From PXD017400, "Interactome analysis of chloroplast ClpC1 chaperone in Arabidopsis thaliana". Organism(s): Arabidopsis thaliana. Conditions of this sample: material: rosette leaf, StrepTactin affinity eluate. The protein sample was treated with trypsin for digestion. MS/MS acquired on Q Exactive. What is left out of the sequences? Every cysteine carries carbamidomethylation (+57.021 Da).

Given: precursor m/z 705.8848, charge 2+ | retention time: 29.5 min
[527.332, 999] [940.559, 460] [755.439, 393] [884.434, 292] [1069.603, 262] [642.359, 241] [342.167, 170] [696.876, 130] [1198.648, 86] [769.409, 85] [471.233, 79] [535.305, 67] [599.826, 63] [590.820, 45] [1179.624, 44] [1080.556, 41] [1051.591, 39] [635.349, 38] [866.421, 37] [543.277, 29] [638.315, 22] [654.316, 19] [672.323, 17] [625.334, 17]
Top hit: [+27.9949]-LAEEGKLDPVVGR
Confidence: 90%
Other possibilities: none
Modifications: formylation on the N-terminus
Mass error: +2.6 ppm
Share of listed intensity explained: 96%
Bonds covered: 9 of 12
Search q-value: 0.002
Neutral mass: 1409.755 Da
Assigned peaks: 342.167 -> b3, 527.332 -> y5, 535.305 -> y10²⁺, 590.820 -> y11-H2O²⁺, 599.826 -> y11²⁺, 625.334 -> y6-NH3, 635.349 -> y12²⁺, 638.315 -> b6-H2O, 642.359 -> y6, 696.876 -> p-H2O²⁺, 755.439 -> y7, 769.409 -> b7, 866.421 -> b8-H2O, 884.434 -> b8, 940.559 -> y9, 1051.591 -> y10-H2O, 1069.603 -> y10, 1080.556 -> b10, 1179.624 -> b11, 1198.648 -> y11